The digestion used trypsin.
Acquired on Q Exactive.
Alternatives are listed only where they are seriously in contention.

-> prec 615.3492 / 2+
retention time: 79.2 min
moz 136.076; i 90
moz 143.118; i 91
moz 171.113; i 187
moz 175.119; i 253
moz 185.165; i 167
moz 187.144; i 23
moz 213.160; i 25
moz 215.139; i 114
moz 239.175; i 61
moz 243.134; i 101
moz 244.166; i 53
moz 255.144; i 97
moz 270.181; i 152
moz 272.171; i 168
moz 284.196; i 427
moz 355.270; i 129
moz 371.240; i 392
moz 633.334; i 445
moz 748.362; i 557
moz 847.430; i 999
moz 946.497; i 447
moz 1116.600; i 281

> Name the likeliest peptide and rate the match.
#1 IGLVVN(+0.98)FDVPR, probability 0.99

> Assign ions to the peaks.
a2 143.12, b2 171.11, y1 175.12, int. LV-CO 185.17, int. LV 213.16, y2-NH3 255.14, int. GLV 270.18, y2 272.17, b3 284.20, y3 371.24, y5 633.33, y6 748.36, y7 847.43, y8 946.50, y10 1116.60

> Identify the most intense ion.
That peak, m/z 847.430, is y7: the last 7 residues (VNFDVPR), charge 1+.

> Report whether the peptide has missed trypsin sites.
Missed cleavages: none.